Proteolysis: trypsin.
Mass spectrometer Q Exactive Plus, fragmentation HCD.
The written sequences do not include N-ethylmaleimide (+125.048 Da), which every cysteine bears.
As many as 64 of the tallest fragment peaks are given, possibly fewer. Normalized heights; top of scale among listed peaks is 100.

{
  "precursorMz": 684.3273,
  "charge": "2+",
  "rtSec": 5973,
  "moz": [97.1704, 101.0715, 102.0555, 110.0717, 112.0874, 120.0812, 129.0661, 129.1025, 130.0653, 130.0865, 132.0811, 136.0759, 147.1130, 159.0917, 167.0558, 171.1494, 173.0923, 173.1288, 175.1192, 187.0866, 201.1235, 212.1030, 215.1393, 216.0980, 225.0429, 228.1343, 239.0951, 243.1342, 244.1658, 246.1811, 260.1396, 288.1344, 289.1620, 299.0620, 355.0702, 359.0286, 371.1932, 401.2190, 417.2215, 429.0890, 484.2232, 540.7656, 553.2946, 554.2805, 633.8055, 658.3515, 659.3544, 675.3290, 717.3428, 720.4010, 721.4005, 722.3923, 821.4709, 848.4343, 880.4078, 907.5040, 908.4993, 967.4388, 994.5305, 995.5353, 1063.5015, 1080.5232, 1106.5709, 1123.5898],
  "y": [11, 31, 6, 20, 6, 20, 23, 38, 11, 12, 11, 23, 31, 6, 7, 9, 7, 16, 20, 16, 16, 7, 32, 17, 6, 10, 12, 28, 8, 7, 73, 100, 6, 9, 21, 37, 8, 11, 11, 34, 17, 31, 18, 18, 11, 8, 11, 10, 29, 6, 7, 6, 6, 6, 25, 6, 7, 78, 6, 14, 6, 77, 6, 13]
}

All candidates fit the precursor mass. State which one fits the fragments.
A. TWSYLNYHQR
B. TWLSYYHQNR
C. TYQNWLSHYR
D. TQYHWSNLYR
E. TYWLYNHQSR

Answer: B, TWLSYYHQNR. The number of matched b and y ions is 6 for A, 13 for B, 2 for C, 2 for D and 2 for E.

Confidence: 99%
Peak identities:
101.0715 immonium Q
110.0717 immonium H
112.0874 immonium R-NH3
136.0759 immonium Y
159.0917 immonium W
173.1288 internal LS-CO
175.1192 y1
201.1235 internal LS
260.1396 a2
288.1344 b2
289.1620 y2
401.2190 b3
417.2215 y3
484.2232 y7^2+
540.7656 y8^2+
554.2805 y4
633.8055 y9^2+
675.3290 p-H2O^2+
717.3428 y5
880.4078 y6
967.4388 y7
1063.5015 y8-NH3
1080.5232 y8